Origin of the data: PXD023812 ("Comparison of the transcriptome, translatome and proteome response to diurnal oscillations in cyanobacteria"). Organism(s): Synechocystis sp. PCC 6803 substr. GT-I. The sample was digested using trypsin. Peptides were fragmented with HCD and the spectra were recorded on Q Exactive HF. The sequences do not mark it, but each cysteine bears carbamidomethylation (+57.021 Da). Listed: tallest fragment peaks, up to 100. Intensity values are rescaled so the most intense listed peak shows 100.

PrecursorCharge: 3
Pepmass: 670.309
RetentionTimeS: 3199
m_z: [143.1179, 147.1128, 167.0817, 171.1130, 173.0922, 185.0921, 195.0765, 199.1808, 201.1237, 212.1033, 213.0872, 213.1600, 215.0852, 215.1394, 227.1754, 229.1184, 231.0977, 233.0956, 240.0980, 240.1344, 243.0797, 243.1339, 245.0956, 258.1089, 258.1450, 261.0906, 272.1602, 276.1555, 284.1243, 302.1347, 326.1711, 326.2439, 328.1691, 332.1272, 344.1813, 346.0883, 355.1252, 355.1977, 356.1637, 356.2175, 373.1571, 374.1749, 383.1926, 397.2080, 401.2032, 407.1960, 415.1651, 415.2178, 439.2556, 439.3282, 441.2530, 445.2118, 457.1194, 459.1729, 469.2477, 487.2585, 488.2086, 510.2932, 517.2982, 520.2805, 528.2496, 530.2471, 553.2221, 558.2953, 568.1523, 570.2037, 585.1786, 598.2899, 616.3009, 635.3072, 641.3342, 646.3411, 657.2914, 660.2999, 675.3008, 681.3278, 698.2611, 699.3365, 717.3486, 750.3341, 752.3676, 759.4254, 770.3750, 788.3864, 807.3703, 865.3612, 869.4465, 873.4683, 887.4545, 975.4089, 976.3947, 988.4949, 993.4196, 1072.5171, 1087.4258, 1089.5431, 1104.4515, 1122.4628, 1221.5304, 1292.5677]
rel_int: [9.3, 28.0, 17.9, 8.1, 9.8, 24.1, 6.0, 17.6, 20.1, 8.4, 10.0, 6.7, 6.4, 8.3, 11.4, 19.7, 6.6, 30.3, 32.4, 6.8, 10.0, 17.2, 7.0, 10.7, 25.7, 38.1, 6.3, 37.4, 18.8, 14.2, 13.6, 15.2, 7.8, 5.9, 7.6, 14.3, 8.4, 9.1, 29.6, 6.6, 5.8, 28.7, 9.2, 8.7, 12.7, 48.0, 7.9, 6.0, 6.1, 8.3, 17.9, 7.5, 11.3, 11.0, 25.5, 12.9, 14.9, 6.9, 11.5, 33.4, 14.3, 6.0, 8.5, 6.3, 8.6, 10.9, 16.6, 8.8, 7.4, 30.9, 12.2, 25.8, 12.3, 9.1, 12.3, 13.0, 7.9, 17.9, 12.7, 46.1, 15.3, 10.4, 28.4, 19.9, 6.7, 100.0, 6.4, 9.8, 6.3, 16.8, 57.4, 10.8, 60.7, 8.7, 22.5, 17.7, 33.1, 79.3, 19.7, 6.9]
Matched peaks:
143.1179,internal AV-CO
147.1128,y1
171.1130,internal AV
173.0922,internal TA
199.1808,internal LI-CO
201.1237,internal VE-CO
213.0872,internal ET-H2O
215.1394,internal IE-CO
227.1754,internal LI
229.1184,internal VE
231.0977,internal ET
233.0956,a2
240.0980,internal EQ-H2O
243.0797,b2-H2O
243.1339,internal IE
258.1089,internal EQ
258.1450,y2-H2O
261.0906,b2
272.1602,internal TAV
276.1555,y2
284.1243,internal ETA-H2O
302.1347,internal ETA
326.1711,internal IET-H2O
344.1813,internal IET
346.0883,internal DDD
356.1637,b3-H2O
356.2175,internal LIE
374.1749,b3
401.2032,internal ETAV
407.1960,y3
415.2178,internal IETA
459.1729,internal DDDL
469.2477,b4-H2O
487.2585,b4
488.2086,y8-H2O++
520.2805,y4
553.2221,y9-NH3++
598.2899,b5-H2O
616.3009,b5
635.3072,y5
699.3365,b6-H2O
717.3486,b6
750.3341,y6
770.3750,b7-H2O
788.3864,b7
865.3612,y7
869.4465,b8-H2O
887.4545,b8
975.4089,y8-H2O
976.3947,y8-NH3
993.4196,y8
1104.4515,y9-H2O
1122.4628,y9
1221.5304,y10
1292.5677,y11
Sequence: EMLIETAVEQDDDLMEK
Estimated probability: 0.99
PTMs: none
Calculated monoisotopic mass: 2007.9017 Da
Intensity explained: 71%
Cleavages seen: 15 of 16
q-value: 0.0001
From protein: Elongation factor G 1 (fusA, P28371)
Position in protein: 211-227
Species: Synechocystis sp.
Order taken from the database: E1-M2